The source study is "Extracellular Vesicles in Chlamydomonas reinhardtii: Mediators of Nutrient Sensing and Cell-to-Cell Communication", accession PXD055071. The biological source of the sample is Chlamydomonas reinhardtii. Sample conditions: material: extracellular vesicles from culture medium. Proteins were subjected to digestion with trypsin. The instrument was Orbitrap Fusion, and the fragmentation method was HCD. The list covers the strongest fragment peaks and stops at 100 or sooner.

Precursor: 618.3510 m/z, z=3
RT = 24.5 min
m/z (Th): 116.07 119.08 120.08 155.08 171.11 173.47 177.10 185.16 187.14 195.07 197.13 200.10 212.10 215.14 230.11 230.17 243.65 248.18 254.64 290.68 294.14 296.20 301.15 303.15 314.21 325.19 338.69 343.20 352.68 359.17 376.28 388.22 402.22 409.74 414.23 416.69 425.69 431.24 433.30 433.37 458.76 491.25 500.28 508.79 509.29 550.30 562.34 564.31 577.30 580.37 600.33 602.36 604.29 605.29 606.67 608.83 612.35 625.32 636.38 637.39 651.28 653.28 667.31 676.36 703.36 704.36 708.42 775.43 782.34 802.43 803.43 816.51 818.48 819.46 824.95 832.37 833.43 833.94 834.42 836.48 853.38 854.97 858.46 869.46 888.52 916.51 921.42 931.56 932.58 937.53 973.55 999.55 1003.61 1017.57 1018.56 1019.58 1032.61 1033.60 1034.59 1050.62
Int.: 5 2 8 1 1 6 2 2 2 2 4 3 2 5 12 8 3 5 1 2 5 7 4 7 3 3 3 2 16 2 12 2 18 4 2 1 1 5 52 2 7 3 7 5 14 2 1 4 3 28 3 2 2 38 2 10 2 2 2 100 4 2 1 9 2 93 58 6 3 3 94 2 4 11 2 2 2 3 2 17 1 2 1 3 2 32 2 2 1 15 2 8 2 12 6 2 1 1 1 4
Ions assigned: 803.43 y7 | 704.36 y6 | 708.42 b7 | 916.51 y8 | 402.22 y7(2+) | 836.48 b8 | 352.68 y6(2+) | 937.53 b9 | 509.29 y9(2+) | 230.11 int(QT) | 1017.57 y9 | 819.46 b8-NH3 | 999.55 y9-H2O | 458.76 y8(2+) | 296.20 int(TLV-H2O) | 500.28 y9-H2O(2+) | 215.14 int(TL) | 197.13 int(TL-H2O) | 818.48 b8-H2O | 1050.62 b10 | 564.31 y10-H2O(2+) | 314.21 int(TLV) | 325.19 int(IQT-H2O) | 212.10 int(QT-H2O) | 343.20 int(IQT) | 612.35 precursor-H2O(3+) | 187.14 int(TL-CO) | 171.11 int(GI) | 1033.60 b10-NH3 | 1032.61 b10-H2O
Best hit: VGIPDLIQTLVMMPAVR
Assignment confidence: 0.45
Also possible: something unlisted (prob. 0.55)
Neutral mass: 1852.031 Da